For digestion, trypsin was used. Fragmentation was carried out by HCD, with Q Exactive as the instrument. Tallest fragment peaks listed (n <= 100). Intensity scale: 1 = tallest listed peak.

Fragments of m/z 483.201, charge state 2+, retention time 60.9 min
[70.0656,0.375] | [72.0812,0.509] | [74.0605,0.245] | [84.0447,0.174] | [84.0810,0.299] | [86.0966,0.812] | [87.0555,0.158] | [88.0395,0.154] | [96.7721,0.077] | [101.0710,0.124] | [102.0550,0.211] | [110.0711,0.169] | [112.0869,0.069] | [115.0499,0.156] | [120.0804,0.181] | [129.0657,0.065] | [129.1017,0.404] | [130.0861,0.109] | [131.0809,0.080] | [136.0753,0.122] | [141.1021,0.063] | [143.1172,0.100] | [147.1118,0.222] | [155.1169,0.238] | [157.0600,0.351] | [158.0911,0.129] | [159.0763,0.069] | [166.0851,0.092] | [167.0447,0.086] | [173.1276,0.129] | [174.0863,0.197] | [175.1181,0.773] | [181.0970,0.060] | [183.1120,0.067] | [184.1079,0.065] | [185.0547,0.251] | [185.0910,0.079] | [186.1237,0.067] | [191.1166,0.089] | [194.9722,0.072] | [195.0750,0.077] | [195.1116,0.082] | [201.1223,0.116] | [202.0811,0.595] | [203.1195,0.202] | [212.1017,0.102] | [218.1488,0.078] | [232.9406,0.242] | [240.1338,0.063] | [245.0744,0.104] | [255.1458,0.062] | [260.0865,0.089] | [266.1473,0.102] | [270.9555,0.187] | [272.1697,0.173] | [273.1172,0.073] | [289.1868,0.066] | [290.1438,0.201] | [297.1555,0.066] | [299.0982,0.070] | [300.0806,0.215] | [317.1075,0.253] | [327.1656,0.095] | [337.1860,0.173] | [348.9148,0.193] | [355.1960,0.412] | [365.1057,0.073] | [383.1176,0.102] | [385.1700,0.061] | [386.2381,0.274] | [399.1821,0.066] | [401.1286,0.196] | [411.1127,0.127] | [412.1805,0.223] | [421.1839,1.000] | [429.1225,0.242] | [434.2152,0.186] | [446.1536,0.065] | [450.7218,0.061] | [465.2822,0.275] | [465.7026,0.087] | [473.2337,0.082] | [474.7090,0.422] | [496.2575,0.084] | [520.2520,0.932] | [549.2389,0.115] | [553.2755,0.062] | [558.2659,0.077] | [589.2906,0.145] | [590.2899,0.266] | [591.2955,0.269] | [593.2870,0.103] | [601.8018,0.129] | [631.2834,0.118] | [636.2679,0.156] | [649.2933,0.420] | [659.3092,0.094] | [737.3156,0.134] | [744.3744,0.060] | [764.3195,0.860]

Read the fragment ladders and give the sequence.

The uncharged mass of the precursor at m/z 483.201 (2+) is 964.387 Da.

Start at 19.018 (water plus a proton) and follow the y series from the C-terminus:
y1 175.1181: +156.1003 = R
y2 290.1438: +115.0257 = D
y3 421.1839: +131.0401 = M
y4 520.2520: +99.0681 = V
y5 649.2933: +129.0413 = E
y6 764.3195: +115.0262 = D
From the last y ion to the intact peptide (MH+): 201.08 = maybe N + S; order not shown

b fragments, read from the N-terminus, starting with one proton (1.007):
b2 202.0811: +201.0738 = maybe N + S; order not shown
b3 317.1075: +115.0264 = D
b4 446.1536: +129.0461 = E

Together the steps give <201.0738>DEVMDR, with each open stretch written as its mass.

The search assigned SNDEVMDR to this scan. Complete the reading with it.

201.0738 = SN (calculated 201.075)
The whole peptide comes to 964.392 Da, against 964.387 measured.

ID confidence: 99%
Interpreted peaks: 72.0812 = Imm-V, 84.0447 = Imm-E-18, 87.0555 = Imm-N, 88.0395 = Imm-D, 102.0550 = Imm-E, 112.0869 = Imm-R-17, 158.0911 = y1-17, 174.0863 = a2, 175.1181 = y1, 185.0547 = b2-17, 202.0811 = b2, 273.1172 = y2-17, 290.1438 = y2, 299.0982 = b3-18, 300.0806 = b3-17, 317.1075 = b3, 421.1839 = y3, 429.1225 = b4-17, 446.1536 = b4, 520.2520 = y4, 631.2834 = y5-18, 649.2933 = y5, 764.3195 = y6